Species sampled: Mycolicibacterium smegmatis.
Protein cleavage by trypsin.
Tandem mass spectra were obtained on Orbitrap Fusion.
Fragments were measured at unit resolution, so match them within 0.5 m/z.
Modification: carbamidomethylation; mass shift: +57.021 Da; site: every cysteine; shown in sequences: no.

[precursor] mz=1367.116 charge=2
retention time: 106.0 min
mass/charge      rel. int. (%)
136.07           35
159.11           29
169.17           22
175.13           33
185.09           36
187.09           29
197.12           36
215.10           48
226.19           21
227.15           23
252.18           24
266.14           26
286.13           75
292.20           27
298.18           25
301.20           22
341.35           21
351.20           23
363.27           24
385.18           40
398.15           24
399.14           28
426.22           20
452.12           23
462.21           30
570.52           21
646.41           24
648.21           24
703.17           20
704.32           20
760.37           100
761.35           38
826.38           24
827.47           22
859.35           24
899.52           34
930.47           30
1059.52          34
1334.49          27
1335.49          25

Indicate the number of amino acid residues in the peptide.
Residues: 25.

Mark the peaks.
175.13 = y1 | 462.21 = y3 | 646.41 = y5 | 760.37 = y7 | 859.35 = y8 | 930.47 = y9 | 1059.52 = y10 | 1334.49 = y13 | 215.10 = b2 | 286.13 = b3 | 648.21 = b6 | 197.12 = b2-H2O | 187.09 = a2 | 136.07 = immonium Y | 159.11 = immonium W | 761.35 = y7 M+1 | 1335.49 = y13 M+1

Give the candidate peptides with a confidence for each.
  DVAYQATTTDFWGSMEAVGGPSTWR - 99%

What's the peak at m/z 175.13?
At m/z 175.13 the ion is y1, which denotes the last residue (R), charge 1+.